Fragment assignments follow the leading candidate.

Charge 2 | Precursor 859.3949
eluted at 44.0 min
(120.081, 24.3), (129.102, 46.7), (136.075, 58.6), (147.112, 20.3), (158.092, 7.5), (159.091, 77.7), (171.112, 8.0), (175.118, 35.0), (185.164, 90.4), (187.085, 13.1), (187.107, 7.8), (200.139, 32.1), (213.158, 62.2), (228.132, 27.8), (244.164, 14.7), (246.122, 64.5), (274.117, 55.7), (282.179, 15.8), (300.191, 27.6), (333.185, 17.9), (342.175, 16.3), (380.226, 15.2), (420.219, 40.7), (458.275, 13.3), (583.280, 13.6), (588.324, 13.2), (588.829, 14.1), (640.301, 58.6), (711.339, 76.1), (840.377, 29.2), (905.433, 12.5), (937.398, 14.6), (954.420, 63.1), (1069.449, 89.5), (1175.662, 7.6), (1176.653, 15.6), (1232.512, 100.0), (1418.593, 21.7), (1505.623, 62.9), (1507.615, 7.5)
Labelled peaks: none
Putative peptide: none found
Observed mass: 1716.775 Da

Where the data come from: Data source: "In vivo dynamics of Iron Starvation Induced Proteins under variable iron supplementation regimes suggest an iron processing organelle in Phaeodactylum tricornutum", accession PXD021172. Organism of origin: Phaeodactylum tricornutum. Sample conditions: material: cells. enzyme=trypsin. MS instrument: Q Exactive Plus.